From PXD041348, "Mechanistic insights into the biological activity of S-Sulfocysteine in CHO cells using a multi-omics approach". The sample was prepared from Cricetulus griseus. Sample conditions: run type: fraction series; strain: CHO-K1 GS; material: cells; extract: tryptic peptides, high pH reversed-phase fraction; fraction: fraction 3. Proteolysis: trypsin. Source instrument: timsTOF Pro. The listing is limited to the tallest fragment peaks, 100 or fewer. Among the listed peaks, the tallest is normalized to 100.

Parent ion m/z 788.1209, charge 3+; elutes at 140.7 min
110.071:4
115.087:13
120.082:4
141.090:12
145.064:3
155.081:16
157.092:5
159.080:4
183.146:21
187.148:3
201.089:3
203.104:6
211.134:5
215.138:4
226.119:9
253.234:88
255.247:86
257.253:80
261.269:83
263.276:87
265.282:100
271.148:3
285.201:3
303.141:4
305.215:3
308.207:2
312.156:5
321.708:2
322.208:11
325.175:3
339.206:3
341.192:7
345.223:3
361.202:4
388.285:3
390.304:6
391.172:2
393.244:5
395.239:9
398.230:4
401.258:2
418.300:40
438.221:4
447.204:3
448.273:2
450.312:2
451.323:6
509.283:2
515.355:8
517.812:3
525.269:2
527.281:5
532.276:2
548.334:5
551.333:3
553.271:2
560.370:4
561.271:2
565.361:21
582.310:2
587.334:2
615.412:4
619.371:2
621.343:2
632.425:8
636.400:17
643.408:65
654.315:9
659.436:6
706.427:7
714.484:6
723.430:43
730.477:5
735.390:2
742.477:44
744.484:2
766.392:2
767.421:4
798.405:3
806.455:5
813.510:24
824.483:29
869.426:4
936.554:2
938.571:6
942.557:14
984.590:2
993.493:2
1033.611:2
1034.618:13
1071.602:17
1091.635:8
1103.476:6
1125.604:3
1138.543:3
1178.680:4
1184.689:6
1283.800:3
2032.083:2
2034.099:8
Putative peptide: [TMTpro]-LPQVAEEISGPLTSANK[TMTpro] (confidence 99%)
Formula: C92[13C]14H178N22[15N]4O33
Theoretical neutral mass: 2361.3401 Da
Error: +0.3 ppm
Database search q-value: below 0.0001
Residues whose order the peaks leave open: P11-L12
Peak annotations:
* 305.22 = cleaved tag
* 390.30 = a1
* 418.30 = b1
* 451.32 = y1
* 515.36 = b2
* 517.81 = y7(2+)
* 525.27 = internal PQVAE
* 548.33 = y2-17
* 565.36 = y2
* 615.41 = a3
* 619.37 = y3-17
* 636.40 = y3
* 643.41 = b3
* 714.48 = a4
* 723.43 = y4
* 742.48 = b4
* 806.46 = y5-18
* 813.51 = b5
* 824.48 = y5
* 942.56 = b6
* 1034.62 = y7
* 1071.60 = b7
* 1091.64 = y8
* 1178.68 = y9
* 1184.69 = b8